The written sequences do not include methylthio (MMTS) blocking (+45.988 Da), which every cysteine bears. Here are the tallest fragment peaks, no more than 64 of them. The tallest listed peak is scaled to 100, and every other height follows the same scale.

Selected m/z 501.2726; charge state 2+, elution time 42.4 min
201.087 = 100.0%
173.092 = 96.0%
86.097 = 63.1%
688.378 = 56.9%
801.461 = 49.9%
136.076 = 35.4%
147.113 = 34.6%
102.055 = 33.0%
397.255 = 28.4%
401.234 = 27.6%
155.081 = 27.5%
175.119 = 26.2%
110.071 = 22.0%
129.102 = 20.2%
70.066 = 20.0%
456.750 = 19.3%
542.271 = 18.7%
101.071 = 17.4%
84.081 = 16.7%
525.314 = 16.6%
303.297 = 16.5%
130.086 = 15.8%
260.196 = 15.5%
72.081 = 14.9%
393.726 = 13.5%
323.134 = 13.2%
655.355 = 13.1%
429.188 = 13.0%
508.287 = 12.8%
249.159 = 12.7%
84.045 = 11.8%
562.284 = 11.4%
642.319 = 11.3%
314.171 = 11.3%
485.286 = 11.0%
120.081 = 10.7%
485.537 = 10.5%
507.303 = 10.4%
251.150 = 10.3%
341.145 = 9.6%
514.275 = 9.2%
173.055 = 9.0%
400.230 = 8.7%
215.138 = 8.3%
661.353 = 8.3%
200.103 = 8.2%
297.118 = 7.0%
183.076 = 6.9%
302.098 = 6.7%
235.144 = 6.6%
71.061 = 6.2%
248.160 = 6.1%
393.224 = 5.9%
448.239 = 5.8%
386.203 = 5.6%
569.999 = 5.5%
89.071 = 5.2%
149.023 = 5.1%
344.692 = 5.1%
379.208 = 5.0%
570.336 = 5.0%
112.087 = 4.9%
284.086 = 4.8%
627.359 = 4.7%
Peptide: AELYQHLK
Reliability: very high
Also possible: -
Modifications: none; Formula: C46H72N12O13; Calculated monoisotopic mass: 1000.5342 Da; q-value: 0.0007; Protein: Integrator complex subunit 13 (IntS13, Q8QZV7); Protein positions: 683-690; Species: Mus musculus; Measured neutral mass: 1000.531 Da; Residues the ladder does not order: A1-E2
Annotation:
147.113  y1
260.196  y2
397.255  y3
525.314  y4
688.378  y5
344.692  y5++
801.461  y6
401.234  y6++
201.087  b2
314.171  b3
129.102  y1-H2O
130.086  y1-NH3
507.303  y4-H2O
508.287  y4-NH3
456.750  y7-H2O++
183.076  b2-H2O
173.092  a2
251.150  int. HL
379.208  int. QHL
429.188  int. YQH
542.271  int. LYQH
84.045  immonium E-H2O
84.081  immonium K-NH3
86.097  immonium L/I
101.071  immonium Q
102.055  immonium E
110.071  immonium H
136.076  immonium Y

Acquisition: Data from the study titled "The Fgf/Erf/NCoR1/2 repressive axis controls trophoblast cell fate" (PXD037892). The specimen is from Mus musculus. The sample: strain: TSGFP trophoblast stem cell line; material: trophoblast stem cells; genotype: Tbl1x-3xFlag overexpression; treatment: PD0325901; dose: 3 µM; extract: anti-FLAG co-immunoprecipitation of nuclear extract, on-bead digest; method: Q Exactive HF. The protein sample was treated with trypsin for digestion. The data were collected using HCD fragmentation.